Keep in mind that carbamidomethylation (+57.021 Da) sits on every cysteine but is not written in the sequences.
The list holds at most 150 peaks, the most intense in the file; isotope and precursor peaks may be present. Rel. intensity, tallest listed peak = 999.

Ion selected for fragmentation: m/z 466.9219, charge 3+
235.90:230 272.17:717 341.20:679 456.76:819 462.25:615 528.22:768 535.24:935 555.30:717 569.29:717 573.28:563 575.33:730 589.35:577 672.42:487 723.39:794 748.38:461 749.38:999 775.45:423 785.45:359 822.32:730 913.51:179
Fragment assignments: 462.25 b4, 575.33 b5 +I, 775.45 b7 +IS, 456.76 b8++ +H
ID: RTFGIISHPDAGK, probability 90%
Molecular formula: C62H99N19O18 | Intensity explained: 21% | Protein match: Peptide chain release factor 3 (prfC, A0A1M6S857) | Residues: 11-23 | Residues the ladder does not order: R1-G4, I6-S7, P9-K13

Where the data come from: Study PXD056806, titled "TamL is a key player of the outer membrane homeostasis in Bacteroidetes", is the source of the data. Derived from Flavobacterium johnsoniae. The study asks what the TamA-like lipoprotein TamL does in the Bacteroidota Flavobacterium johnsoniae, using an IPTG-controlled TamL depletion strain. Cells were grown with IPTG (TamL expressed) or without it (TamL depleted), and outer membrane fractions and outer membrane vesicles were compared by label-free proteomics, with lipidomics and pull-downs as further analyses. Conditions of this sample: medium: CYE medium. Digestion was done with trypsin. Measurements were performed with timsTOF Pro as the instrument.